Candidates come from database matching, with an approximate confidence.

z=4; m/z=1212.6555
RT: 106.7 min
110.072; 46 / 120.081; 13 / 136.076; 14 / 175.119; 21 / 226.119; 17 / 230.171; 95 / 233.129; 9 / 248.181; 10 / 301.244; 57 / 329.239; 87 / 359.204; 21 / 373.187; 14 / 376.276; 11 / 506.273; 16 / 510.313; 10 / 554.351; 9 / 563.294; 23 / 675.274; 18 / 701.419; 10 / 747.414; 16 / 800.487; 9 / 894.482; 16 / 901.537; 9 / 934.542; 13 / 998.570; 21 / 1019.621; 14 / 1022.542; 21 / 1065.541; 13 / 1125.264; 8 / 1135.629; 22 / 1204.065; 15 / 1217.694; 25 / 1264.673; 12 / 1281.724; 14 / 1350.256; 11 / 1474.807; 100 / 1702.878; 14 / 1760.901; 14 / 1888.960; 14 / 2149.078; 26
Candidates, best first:
#1 [TMT6plex]-VPQFVTLFGEYK[TMT6plex]QPLLDQHPYGAGNDPLEIQFGAIFPSR - near certain, 99%
Mods: a TMT 6/10/11-plex tag on the N-terminus and a TMT 6/10/11-plex tag on K12; Calculated mass: 4846.5529 Da; Explained intensity: 85%; From protein: Phycobiliprotein ApcE (apcE, P28035); Protein positions: 433-471; Observed mass: 4846.593 Da; Residues whose order the peaks leave open: P2-Q3, L7-K12, P14-D17, P20-Y21, G22-A23, G24-D26, P27-L28, G33-I35, P37-S38
Fragment ions: {"H immonium": 110.072, "F immonium": 120.081, "Y immonium": 136.076, "y1": 175.119, "internal PQ": 226.119, "tag ion": 230.171, "a1": 301.244, "b1": 329.239, "y3": 359.204, "internal PQF": 373.187, "y4": 506.273, "b3": 554.351, "b4": 701.419, "y7": 747.414, "b5": 800.487, "y8": 894.482, "b6": 901.537, "b12^2+": 934.542, "b13^2+": 998.570, "y9": 1022.542, "b26^3+": 1125.264, "y10": 1135.629, "b17^2+": 1217.694, "y11": 1264.673, "b18^2+": 1281.724, "b19^2+": 1350.256, "y13": 1474.807, "y16": 1760.901, "y18": 1888.960, "y20": 2149.078}

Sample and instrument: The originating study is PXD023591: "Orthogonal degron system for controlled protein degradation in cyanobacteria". Species: Synechococcus elongatus PCC 7942 = FACHB-805. Sample conditions: strain: PCC 7942; method: TMT labelling, nanoLC-MS/MS Q Exactive HF-X, HCD DDA; mixed conditions: uninduced, 2 h induced, 4 h induced degron system (3 replicates each). Enzyme used for proteolysis: trypsin.